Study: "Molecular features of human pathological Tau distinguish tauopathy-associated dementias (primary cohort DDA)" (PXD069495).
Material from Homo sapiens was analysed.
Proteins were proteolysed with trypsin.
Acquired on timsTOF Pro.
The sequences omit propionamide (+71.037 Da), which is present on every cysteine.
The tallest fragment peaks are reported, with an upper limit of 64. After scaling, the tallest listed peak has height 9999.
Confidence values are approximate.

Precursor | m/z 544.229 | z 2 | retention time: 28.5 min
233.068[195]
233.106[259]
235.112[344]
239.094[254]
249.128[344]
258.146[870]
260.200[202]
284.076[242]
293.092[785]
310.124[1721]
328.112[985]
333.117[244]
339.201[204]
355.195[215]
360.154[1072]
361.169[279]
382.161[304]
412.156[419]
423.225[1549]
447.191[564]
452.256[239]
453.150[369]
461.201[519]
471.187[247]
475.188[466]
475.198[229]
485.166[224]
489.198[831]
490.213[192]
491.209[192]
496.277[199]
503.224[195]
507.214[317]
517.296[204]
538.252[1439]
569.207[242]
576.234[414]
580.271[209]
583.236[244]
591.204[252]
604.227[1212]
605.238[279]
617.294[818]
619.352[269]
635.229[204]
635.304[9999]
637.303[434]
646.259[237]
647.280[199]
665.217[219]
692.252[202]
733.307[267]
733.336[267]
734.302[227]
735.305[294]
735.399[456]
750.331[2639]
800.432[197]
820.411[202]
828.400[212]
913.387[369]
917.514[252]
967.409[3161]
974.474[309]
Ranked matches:
  CYDPDFEK | 99%
Modifications: only the fixed ones
Formula: C48H66N10O17S
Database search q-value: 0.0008
Observed mass: 1086.443 Da
Order taken from the database: F6-K8
Annotated peaks: y3+ = 423.225, y4+ = 538.252, y5+ = 635.304, y6+ = 750.331, y7+ = 913.387, b3+ = 453.150, b5+ = 665.217, y2-H2O+ = 258.146, y5-H2O+ = 617.294, y6-NH3+ = 733.307, a2+ = 310.124, int. DPD = 328.112, int. PDF = 360.154, int. PDFE = 489.198